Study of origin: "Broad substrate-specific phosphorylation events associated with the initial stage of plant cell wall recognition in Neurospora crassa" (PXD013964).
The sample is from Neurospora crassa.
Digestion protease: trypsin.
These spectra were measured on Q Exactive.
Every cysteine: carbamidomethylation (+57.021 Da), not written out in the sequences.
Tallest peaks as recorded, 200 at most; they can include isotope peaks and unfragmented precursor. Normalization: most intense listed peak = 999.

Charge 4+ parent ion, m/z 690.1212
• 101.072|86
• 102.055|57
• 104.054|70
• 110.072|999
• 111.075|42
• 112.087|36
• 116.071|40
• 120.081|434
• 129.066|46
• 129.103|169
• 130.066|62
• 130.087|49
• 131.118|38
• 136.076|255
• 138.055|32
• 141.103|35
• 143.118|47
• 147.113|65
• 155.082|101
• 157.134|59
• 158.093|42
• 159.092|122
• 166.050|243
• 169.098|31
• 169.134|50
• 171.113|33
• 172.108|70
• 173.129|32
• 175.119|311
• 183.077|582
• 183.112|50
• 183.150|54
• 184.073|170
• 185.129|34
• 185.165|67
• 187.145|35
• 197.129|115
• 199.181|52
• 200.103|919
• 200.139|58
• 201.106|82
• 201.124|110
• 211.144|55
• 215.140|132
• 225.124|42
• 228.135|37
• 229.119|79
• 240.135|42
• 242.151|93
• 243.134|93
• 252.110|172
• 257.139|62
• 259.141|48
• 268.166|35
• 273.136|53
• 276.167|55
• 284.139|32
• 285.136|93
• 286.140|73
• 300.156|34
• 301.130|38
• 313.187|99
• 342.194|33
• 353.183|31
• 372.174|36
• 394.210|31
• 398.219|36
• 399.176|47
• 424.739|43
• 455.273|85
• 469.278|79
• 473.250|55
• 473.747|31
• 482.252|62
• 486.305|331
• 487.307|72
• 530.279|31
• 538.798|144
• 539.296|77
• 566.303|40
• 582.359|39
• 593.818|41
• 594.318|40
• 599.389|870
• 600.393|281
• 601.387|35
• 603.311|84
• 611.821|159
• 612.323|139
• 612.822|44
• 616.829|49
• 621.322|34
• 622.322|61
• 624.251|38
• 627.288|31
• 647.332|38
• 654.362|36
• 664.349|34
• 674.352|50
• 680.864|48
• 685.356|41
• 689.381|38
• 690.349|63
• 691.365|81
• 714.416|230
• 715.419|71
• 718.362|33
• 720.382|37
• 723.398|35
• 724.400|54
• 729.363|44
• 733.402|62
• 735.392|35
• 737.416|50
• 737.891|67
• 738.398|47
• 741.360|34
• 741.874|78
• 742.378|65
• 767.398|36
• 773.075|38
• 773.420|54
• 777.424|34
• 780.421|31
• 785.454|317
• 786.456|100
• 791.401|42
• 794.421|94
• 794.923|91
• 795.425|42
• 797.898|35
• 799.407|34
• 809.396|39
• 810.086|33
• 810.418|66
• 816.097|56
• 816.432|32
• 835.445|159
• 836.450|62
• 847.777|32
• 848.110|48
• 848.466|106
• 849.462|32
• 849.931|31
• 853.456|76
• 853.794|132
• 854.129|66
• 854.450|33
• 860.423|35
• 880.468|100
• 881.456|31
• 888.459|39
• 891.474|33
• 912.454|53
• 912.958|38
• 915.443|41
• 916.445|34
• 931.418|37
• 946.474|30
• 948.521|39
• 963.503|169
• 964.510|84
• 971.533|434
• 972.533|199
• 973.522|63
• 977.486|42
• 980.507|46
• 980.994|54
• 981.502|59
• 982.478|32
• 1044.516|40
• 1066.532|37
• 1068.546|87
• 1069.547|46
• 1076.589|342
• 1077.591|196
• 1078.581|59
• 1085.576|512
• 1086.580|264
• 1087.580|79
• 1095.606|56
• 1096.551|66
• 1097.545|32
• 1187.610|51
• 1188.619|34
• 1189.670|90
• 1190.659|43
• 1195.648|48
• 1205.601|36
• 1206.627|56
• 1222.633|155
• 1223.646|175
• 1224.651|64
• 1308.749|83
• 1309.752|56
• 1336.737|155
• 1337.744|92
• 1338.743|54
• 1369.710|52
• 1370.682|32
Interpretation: AQLQGRPGPAALDIFHNWADLPITR (confident, 99%)
Modified residues: none
Elemental formula: C125H193N37O34
Calculated monoisotopic mass: 2756.4511 Da
Precursor mass error: +1.7 ppm
Intensity explained: 58%
Bonds covered: 15 of 24
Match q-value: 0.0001
From protein: HAD superfamily hydrolase (NCU08666, Q7S8W9)
Location: 52-76
Protein's organism: Neurospora crassa
Neutral mass: 2756.456 Da
Stretches of unproven order: A1-Q2, G5-A10, A11-L12, D13-I14, P22-I23
Peak assignments: {"110.072": "imm(H)", "200.103": "b2", "599.389": "y5", "183.077": "b2-NH3", "1085.576": "y9", "120.081": "imm(F)", "971.533": "y8", "486.305": "y4", "785.454": "y7", "175.119": "y1", "600.393": "y5 isotope", "1086.580": "y9 isotope", "714.416": "y6", "972.533": "y8 isotope", "1223.646": "y10 isotope", "252.110": "int. HN", "611.821": "y10++", "1222.633": "y10", "612.323": "y10++ isotope", "215.140": "int. IT", "853.794": "y23+++ isotope", "159.092": "imm(W)", "197.129": "int. IT-H2O", "201.124": "int. LD-CO", "155.082": "int. PG", "786.456": "y7 isotope", "313.187": "b3", "242.151": "int. QL", "285.136": "int. FH", "1068.546": "y9-NH3", "101.072": "imm(Q)", "455.273": "int. LQGR", "603.311": "y10-NH3++", "201.106": "b2 isotope", "469.278": "y4-NH3", "229.119": "int. LD", "1087.580": "y9 2nd isotope", "853.456": "y23+++", "487.307": "y4 isotope", "715.419": "y6 isotope", "172.108": "a2", "854.129": "y23+++ 2nd isotope", "1224.651": "y10 2nd isotope", "257.139": "int. FH-CO", "157.134": "int. AL-CO", "211.144": "int. LP", "276.167": "y2", "183.150": "int. LP-CO", "273.136": "int. NW-CO", "1369.710": "y11", "259.141": "y2-NH3", "399.176": "int. FHN", "1069.547": "y9-NH3 isotope", "612.822": "y10++ 2nd isotope", "240.135": "int. PAA", "158.093": "y1-NH3", "111.075": "imm(H) isotope", "685.356": "y11++", "582.359": "y5-NH3", "773.075": "y21+++", "301.130": "int. NW", "398.219": "int. IFH", "112.087": "imm(R-NH3)", "1205.601": "y10-NH3", "141.103": "int. PA-CO", "187.145": "int. IT-CO", "185.129": "int. AL", "799.407": "y13++", "300.156": "int. ALD", "891.474": "y15++", "394.210": "int. PGPAA", "169.098": "int. PA"}